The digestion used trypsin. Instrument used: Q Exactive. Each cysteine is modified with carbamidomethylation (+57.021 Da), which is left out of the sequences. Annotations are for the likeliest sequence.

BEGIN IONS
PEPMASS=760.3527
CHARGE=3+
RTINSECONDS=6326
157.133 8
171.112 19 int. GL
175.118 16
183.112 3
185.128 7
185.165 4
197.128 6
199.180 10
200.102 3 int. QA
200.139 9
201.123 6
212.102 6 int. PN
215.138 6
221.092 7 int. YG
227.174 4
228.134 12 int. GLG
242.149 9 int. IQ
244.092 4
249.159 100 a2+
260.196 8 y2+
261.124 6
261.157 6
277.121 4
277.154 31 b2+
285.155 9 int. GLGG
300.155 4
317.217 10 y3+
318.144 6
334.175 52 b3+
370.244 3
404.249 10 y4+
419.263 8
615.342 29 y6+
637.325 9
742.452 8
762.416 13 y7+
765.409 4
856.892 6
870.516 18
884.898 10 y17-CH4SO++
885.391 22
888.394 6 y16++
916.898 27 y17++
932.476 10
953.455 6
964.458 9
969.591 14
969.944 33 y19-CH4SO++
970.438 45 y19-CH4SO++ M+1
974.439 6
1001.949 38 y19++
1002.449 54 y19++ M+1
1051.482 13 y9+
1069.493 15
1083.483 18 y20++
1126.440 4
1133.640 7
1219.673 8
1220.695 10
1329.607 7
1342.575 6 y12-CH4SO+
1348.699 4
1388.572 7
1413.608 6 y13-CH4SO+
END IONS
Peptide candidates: {"IYGLGGIQAGEM(ox)CEFPNSGIK, carrying a sodium ion in place of a proton (+21.982 Da) at an undetermined site": "90%"}
Precursor neutral mass: 2278.036 Da